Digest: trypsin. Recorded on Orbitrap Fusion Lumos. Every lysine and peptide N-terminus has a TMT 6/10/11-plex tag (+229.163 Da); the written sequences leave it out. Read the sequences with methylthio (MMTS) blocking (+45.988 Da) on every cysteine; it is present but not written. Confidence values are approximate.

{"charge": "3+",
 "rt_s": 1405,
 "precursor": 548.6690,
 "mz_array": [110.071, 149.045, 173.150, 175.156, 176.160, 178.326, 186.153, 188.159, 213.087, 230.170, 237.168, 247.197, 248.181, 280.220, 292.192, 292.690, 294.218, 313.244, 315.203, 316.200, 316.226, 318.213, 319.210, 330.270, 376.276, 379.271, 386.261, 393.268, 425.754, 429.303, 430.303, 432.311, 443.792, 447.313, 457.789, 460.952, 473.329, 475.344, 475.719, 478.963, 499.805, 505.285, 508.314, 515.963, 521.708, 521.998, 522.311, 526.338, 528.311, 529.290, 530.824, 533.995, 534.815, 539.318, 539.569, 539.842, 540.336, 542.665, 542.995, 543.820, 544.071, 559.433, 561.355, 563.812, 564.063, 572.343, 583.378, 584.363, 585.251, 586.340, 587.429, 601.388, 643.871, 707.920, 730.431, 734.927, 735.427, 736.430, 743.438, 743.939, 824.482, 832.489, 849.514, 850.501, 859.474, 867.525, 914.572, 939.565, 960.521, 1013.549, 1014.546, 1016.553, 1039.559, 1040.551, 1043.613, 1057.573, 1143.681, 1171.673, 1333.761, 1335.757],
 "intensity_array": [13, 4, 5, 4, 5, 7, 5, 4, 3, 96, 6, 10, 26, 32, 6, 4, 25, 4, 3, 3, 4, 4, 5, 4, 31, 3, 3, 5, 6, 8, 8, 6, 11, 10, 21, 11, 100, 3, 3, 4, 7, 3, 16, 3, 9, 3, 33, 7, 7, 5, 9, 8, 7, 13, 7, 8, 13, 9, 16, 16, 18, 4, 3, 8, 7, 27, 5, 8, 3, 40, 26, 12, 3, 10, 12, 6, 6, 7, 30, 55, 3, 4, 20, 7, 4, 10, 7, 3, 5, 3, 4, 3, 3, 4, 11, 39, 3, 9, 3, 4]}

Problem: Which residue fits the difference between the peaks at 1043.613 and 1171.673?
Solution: Delta = 128.060; match: glutamine (Q) (residue mass 128.059).

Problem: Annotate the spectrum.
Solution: 230.170 [cleaved tag], 237.168 [y2 2+], 294.218 [b1 2+], 376.276 [y1], 393.268 [b3 2+], 457.789 [b4 2+], 473.329 [y2], 522.311 [b5 2+], 529.290 [y7 2+], 542.665 [prec-H2O 3+], 542.995 [prec-NH3 3+], 559.433 [a1], 583.378 [y3-H2O], 584.363 [y3-NH3], 585.251 [int. PTEEQ], 586.340 [b6 2+], 587.429 [b1], 601.388 [y3], 730.431 [y4], 859.474 [y5], 914.572 [b4], 960.521 [y6], 1039.559 [y7-H2O], 1040.551 [y7-NH3], 1043.613 [b5], 1057.573 [y7], 1143.681 [a6], 1171.673 [b6]

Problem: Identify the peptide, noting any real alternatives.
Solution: KPTEEQPK
Posterior probability: 99%
Alternative assignments: none close

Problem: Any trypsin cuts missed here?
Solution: The peptide contains none.

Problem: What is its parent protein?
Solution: Triadin (Trdn, E9Q9K5), residues 380 to 387.

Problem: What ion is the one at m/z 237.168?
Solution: Assignment for m/z 237.168: y2 2+, i.e. the last 2 residues (PK), charge 2+.